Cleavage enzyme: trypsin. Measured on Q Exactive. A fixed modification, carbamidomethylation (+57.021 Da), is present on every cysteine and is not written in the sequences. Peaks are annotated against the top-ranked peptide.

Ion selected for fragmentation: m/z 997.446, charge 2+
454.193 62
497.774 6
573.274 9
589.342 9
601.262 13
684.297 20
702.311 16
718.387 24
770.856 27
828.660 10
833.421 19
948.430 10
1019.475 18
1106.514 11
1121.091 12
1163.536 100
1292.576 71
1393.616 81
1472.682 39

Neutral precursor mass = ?
That works out to 1992.877 Da: (m/z − 1.00728) × 2.

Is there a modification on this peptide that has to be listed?
Yes. The peptide carries the following: cyclisation to pyroglutamate on the N-terminus.

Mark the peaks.
454.193 (b4), 589.342 (y5), 601.262 (b5), 684.297 (b6-H2O), 702.311 (b6), 718.387 (y6), 770.856 (y14++), 833.421 (y7), 948.430 (y8), 1019.475 (y9), 1106.514 (y10), 1163.536 (y11), 1292.576 (y12), 1393.616 (y13)

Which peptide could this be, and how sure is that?
1. (-17.03)-QLNDFTEGSADDEQSAKR [secure]